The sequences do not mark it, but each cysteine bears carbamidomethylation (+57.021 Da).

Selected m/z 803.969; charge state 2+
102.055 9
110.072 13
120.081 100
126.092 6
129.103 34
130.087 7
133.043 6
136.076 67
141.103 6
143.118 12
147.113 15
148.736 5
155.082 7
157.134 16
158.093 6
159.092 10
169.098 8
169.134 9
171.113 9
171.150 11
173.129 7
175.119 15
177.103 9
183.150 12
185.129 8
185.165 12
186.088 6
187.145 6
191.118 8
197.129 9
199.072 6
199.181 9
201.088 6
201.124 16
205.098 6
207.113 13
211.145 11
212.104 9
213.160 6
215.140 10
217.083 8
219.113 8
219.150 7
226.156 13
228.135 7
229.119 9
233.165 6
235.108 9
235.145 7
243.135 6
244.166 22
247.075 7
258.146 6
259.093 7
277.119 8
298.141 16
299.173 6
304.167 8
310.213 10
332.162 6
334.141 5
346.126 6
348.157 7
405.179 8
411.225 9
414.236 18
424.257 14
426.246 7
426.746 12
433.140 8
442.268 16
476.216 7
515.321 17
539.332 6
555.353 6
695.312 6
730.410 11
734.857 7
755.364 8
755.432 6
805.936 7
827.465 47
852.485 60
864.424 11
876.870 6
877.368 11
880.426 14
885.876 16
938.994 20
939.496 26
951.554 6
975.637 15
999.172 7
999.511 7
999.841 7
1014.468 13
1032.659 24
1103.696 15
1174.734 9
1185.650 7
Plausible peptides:
#1 VGFEAAGPILIIAAHK (99%)
Modified residues: none
Elemental formula: C76H123N19O19
Calculated monoisotopic mass: 1605.9243 Da
Share of listed intensity explained: 23%
Bonds covered: 8 of 15
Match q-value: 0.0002
Peak labels:
m/z 120.081: immonium F
m/z 129.103: a2
m/z 1032.659: y10
m/z 975.637: y9
m/z 1103.696: y11
m/z 147.113: y1
m/z 110.072: immonium H
m/z 1174.734: y12
m/z 102.055: immonium E
m/z 405.179: int(GFEA)
m/z 304.167: b3
m/z 348.157: int(FEA)
m/z 130.087: y1-NH3
m/z 426.246: y4
m/z 539.332: y5
m/z 334.141: int(GFE)

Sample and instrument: Recorded for this sample: organism: mouse cecal microbiota; treatment: 100% U-13C glucose labelling; medium: deoxygenated M9 medium with 0.3 g/L sodium thioglycolate; setting: anaerobic incubation. Proteins were digested with trypsin. Instrument = Orbitrap Fusion Lumos; fragmentation = HCD.